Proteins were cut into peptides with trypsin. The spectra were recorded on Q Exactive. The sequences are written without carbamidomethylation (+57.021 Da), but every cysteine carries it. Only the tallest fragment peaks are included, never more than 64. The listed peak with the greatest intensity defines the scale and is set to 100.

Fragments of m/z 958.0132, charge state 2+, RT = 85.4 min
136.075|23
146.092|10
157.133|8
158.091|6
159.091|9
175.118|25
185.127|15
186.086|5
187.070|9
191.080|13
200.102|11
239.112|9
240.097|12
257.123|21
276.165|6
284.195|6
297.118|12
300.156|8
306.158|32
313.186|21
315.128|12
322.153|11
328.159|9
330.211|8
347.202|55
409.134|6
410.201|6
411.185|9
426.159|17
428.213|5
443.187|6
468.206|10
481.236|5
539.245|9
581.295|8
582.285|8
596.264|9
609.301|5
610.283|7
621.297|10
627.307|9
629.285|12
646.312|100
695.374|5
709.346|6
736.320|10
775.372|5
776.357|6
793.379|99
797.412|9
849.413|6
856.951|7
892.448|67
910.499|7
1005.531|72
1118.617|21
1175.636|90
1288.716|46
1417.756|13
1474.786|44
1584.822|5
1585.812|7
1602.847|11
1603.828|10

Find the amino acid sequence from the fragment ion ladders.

Taking the precursor at m/z 958.0132 with its charge of 2+, we get a neutral mass of 1914.012 Da.

y-ion series, C-terminus onward, starting at 19.018 (water plus a proton):
y1 175.118: +156.100 = R
y2 276.165: +101.047 = T
y3 347.202: +71.037 = A
y? 646.312: +299.110 = a gap of unknown composition
y? 793.379: +147.067 = F
y? 892.448: +99.069 = V
y? 1005.531: +113.083 = L/I
y? 1118.617: +113.086 = L/I
y? 1175.636: +57.019 = G
y? 1288.716: +113.080 = L/I
y? 1417.756: +129.040 = E
y? 1474.786: +57.030 = G
y? 1602.847: +128.061 = Q
MH+ - last y ion: 312.17 = a gap of unknown composition

b-ion ladder, read starting at the N-terminus, from a single proton (1.007):
b2 185.127: +184.120 = possibly A + L/I (order not shown)
b3 313.186: +128.059 = Q
b? 627.307: +314.121 = possibly Q + W (order not shown)
b? 797.412: +170.105 = possibly A + V, or G + L/I (order not shown)
b? 910.499: +113.087 = L/I

Partial sequence: [gap 184.120]QQGELGLLVF[gap 299.110]ATR. L = Leu or Ile.

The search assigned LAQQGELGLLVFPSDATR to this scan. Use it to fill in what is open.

184.120: LA, 184.121 by calculation
299.110: PSD, 299.112 by calculation
Total: 1914.021 Da calculated, 1914.012 Da from the precursor.

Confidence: secure, 99%
Matched peaks: 157.133: a2 | 158.091: y1-NH3 | 175.118: y1 | 185.127: b2 | 186.086: int(QG) | 187.070: int(GE) | 200.102: int(AQ) | 257.123: int(QQ) | 276.165: y2 | 284.195: int(LGL) | 297.118: int(QGE-H2O) | 300.156: int(GEL) | 313.186: b3 | 315.128: int(QGE) | 328.159: int(AQQ) | 347.202: y3 | 428.213: int(QGEL) | 443.187: int(QQGE) | 481.236: b5-NH3 | 609.301: b6-H2O | 610.283: b6-NH3 | 627.307: b6 | 629.285: y6-NH3 | 646.312: y6 | 775.372: y7-H2O | 776.357: y7-NH3 | 793.379: y7 | 797.412: b8 | 856.951: y16-H2O^2 | 892.448: y8 | 910.499: b9 | 1005.531: y9 | 1118.617: y10 | 1175.636: y11 | 1288.716: y12 | 1417.756: y13 | 1474.786: y14 | 1584.822: y15-H2O | 1585.812: y15-NH3 | 1602.847: y15